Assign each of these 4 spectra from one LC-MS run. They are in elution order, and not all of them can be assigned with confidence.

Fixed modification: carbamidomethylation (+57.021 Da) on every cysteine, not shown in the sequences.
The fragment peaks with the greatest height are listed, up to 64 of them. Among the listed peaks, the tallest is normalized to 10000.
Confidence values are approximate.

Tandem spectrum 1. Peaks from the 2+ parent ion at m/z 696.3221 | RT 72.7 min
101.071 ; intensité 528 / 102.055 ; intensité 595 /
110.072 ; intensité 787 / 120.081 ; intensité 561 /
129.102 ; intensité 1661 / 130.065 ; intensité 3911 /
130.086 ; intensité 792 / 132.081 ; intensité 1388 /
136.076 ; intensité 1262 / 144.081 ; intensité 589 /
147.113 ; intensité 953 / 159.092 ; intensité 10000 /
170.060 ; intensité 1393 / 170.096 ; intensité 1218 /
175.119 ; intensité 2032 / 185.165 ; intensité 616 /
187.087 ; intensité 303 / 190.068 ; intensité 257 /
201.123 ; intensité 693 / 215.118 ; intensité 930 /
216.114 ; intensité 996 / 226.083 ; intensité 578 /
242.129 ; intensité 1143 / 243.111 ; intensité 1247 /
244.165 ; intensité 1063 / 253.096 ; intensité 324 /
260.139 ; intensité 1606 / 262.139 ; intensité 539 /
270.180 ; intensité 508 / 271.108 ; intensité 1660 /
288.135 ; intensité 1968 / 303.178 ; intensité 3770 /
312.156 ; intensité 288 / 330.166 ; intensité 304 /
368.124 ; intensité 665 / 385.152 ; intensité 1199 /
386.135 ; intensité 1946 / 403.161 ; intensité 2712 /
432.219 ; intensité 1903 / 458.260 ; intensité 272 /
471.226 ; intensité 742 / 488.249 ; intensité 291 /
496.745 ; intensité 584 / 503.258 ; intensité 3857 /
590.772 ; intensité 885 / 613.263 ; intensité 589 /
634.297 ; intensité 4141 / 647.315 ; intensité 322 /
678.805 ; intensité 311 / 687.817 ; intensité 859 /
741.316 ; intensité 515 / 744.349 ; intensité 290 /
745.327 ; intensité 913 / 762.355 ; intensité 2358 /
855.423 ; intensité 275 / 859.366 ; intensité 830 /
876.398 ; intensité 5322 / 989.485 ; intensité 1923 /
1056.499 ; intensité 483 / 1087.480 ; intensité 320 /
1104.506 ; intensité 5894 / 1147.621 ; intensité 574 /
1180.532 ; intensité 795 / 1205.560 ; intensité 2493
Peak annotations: -
Suggested sequence: none found

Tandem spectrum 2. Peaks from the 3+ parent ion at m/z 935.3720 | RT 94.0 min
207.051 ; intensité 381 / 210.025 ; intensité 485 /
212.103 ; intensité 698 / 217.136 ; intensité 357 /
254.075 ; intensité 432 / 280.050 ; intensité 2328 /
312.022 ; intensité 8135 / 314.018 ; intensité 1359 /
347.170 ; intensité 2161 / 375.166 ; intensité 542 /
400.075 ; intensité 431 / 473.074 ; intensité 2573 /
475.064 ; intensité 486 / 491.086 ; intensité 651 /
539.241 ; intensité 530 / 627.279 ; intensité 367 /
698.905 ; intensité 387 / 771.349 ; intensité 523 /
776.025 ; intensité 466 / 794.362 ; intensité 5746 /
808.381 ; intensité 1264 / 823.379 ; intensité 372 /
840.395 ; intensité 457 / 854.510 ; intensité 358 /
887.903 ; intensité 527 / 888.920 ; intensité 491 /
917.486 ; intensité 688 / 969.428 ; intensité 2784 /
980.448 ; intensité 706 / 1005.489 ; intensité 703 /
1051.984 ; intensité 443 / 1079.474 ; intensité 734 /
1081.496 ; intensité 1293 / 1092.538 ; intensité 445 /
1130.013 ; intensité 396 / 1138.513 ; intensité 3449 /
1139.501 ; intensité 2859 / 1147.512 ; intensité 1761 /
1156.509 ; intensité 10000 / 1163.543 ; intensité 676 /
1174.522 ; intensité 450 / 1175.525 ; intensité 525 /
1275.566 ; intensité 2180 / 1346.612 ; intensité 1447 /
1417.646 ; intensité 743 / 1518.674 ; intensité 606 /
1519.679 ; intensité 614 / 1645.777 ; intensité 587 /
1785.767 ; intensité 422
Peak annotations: -
Suggested sequence: unknown

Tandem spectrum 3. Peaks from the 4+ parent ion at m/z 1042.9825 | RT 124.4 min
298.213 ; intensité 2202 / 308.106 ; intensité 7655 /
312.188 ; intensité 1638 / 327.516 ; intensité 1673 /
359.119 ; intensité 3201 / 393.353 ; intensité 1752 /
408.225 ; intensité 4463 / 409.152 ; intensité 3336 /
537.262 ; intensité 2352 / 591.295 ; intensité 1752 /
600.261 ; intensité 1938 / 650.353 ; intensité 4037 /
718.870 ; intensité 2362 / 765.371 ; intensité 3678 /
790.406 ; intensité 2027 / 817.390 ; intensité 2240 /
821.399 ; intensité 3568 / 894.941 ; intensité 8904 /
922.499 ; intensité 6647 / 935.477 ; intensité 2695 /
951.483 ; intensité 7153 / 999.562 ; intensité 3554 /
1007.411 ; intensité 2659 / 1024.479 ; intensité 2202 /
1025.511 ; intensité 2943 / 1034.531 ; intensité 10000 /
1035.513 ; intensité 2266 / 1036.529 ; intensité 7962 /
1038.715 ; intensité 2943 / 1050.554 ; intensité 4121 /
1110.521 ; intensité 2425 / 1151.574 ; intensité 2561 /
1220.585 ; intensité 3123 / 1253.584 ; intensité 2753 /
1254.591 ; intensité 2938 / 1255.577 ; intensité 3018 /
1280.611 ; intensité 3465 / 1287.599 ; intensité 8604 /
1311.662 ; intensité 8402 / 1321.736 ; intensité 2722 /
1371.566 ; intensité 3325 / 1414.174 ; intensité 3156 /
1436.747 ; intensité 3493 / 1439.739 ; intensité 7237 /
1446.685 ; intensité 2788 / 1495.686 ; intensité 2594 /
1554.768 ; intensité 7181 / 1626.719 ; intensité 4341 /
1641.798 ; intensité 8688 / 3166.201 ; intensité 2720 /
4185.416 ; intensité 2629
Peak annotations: -
Suggested sequence: unidentified
A peptide near this m/z would explain some peaks: LAIFSDKFQTGLDLEFNK (2+), giving b3+ 298.21; y3+ 408.23; y5+ 650.35; b8+ 922.50; y8+ 935.48; y9+ 1036.53; y11+ 1311.66; b13+ 1436.75

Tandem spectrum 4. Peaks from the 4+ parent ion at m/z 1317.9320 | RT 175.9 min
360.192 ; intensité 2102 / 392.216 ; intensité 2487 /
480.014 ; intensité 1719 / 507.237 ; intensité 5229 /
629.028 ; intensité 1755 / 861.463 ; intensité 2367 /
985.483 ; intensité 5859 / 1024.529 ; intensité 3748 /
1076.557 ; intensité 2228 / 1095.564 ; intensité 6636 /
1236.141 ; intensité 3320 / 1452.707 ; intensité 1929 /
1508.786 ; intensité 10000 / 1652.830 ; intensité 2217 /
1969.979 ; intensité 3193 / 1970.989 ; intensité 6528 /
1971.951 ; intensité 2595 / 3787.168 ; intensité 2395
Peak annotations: -
Suggested sequence: unassigned

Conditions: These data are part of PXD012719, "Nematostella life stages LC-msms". The sample comes from Nematostella vectensis. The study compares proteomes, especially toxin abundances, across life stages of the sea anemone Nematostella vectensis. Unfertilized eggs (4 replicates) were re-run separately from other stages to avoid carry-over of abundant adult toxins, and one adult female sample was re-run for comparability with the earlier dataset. The proteins were cleaved with trypsin. Instrument: Q Exactive (fragmentation by HCD).